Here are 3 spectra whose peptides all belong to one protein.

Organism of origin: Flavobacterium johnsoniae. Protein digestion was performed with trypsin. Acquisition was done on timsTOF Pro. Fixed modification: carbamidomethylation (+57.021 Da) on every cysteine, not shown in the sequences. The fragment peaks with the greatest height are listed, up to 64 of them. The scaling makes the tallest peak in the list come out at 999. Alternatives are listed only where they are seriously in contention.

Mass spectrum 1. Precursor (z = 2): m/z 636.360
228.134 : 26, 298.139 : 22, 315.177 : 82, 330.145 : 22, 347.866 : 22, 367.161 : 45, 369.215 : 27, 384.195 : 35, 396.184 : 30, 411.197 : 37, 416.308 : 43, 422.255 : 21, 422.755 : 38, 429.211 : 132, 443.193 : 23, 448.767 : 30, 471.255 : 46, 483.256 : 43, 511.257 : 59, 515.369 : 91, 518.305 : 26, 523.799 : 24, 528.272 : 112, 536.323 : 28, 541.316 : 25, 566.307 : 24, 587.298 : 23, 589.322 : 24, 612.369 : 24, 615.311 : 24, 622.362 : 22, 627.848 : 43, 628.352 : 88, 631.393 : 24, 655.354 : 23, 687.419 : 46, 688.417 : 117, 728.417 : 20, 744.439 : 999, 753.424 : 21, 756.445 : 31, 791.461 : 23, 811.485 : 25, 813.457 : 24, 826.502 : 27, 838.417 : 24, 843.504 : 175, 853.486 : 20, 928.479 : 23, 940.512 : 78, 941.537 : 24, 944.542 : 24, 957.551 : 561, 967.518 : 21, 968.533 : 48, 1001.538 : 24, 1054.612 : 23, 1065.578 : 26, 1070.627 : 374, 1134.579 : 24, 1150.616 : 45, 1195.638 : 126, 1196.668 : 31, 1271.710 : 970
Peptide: SNINVGGDVIKR
Probability: 99%
Annotated peaks: int. NI 228.134, b3-NH3 298.139, b4-H2O 411.197, y8++ 422.255, b4 429.211, b5-NH3 511.257, y4 515.369, b5 528.272, precursor-NH3++ 627.848, y6 687.419, y7 744.439, b9-H2O 838.417, y8 843.504, y9-NH3 940.512, y9 957.551, y10 1070.627, precursor 1271.710

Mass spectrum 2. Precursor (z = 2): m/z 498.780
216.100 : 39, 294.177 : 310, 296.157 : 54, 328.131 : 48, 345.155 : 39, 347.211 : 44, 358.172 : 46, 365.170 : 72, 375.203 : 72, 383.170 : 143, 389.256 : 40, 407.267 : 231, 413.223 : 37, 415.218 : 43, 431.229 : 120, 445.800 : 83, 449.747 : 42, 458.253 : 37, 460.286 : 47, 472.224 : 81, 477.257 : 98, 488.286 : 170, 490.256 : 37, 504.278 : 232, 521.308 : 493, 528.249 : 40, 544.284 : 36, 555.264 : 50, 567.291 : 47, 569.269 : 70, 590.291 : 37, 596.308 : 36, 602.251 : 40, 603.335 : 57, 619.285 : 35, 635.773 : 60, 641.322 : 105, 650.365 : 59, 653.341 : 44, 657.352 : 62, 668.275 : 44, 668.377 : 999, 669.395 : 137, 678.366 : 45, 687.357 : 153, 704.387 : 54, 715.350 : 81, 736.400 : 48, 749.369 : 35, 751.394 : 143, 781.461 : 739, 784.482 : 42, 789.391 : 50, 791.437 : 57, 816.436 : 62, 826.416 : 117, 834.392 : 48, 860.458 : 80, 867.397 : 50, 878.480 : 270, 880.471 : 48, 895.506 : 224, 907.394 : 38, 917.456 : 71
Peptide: TNLFNLFK
Probability: 99%
Annotated peaks: b2 216.100, y2 294.177, int. NLF 375.203, y3-H2O 389.256, y3 407.267, int. LFNL 488.286, y4-NH3 504.278, y4 521.308, b5 590.291, y5 668.377, y6 781.461, y7-NH3 878.480, y7 895.506

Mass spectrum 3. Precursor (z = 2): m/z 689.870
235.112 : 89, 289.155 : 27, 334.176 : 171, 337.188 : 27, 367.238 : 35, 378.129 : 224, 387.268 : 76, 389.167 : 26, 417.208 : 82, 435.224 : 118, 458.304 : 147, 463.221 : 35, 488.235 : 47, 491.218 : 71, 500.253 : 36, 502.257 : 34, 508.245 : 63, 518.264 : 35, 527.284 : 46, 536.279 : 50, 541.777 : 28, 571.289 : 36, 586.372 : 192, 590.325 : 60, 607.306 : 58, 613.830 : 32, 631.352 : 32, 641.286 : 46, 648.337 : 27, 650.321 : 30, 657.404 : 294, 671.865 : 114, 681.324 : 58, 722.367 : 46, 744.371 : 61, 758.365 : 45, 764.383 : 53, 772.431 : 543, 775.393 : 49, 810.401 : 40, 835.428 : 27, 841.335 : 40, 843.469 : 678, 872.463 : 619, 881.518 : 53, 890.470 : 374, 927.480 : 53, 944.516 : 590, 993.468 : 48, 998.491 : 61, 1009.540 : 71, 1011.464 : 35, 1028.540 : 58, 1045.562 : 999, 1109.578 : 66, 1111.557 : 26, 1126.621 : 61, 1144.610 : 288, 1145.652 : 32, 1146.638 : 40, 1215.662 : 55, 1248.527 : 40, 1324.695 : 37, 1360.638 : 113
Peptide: YAVTTADAQAVIR
Probability: 99%
Annotated peaks: b2 235.112, b3 334.176, y3 387.268, int. TTAD 389.167, b4-H2O 417.208, b4 435.224, y4 458.304, b5-H2O 518.264, b5 536.279, y5 586.372, b6 607.306, y6 657.404, y7 772.431, y8 843.469, y9-NH3 927.480, y9 944.516, y10-NH3 1028.540, y10 1045.562, y11-H2O 1126.621, y11 1144.610, y12 1215.662

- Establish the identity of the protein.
  Cobalt-zinc-cadmium resistance protein CzcA (SAMN05444388_10749, A0A1M5QJB6).

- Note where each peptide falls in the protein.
  SNINVGGDVIKR (211-222), TNLFNLFK (518-525), YAVTTADAQAVIR (732-744).

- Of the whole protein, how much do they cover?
  The peptides include 33 of the 1034 residues of the protein (3%).